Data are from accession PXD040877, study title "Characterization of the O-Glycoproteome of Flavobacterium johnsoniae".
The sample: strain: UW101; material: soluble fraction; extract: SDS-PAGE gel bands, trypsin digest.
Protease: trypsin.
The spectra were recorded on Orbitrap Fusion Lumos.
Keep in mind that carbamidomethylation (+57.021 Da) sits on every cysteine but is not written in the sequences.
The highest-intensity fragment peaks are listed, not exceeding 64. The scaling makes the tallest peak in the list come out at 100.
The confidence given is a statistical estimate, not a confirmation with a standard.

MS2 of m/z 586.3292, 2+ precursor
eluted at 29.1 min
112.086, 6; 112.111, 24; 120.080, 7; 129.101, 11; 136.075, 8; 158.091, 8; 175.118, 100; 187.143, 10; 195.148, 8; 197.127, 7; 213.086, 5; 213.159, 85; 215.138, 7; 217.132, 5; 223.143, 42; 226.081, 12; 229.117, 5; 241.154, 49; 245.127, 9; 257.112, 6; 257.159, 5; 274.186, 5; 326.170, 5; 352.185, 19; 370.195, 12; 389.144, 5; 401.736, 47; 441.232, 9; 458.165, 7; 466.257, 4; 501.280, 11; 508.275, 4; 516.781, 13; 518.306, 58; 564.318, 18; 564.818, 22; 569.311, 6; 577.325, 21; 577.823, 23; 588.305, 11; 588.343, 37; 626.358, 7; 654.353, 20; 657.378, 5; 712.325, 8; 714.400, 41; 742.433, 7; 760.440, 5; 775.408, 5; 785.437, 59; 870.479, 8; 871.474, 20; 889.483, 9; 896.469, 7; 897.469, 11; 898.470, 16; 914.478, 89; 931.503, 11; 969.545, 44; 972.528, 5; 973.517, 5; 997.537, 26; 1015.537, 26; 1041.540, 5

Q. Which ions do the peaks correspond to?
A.
- y1, 175.12
- y2, 274.19
- y4, 518.31
- y7(2+), 401.74
- y8, 931.50
- y8(2+), 466.26
- y9(2+), 516.78
- b2, 241.15
- b3, 370.20
- b4, 441.23
- b6, 654.35
- b8, 898.47
- b9, 997.54
- y1-NH3, 158.09
- y2-NH3, 257.16
- y4-NH3, 501.28
- y5-NH3, 657.38
- y6-NH3, 714.40
- y7-NH3, 785.44
- y8-NH3, 914.48
- b2-H2O, 223.14
- b3-H2O, 352.19
- a1, 112.11
- a2, 213.16
- a6, 626.36
- a8, 870.48
- a9, 969.55
- precursor-H2O(2+), 577.33
- int PF-CO, 217.13
- int PF, 245.13
- imm(R-NH3), 112.09
- imm(F), 120.08
- precursor-H2O(2+)+i, 577.82

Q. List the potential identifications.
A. {"(+26.02)-ITEAGRPFVR": 0.90}

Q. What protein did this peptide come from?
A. Coproporphyrinogen-III oxidase (Fjoh_2542, A5FGU6), residues 421 to 430.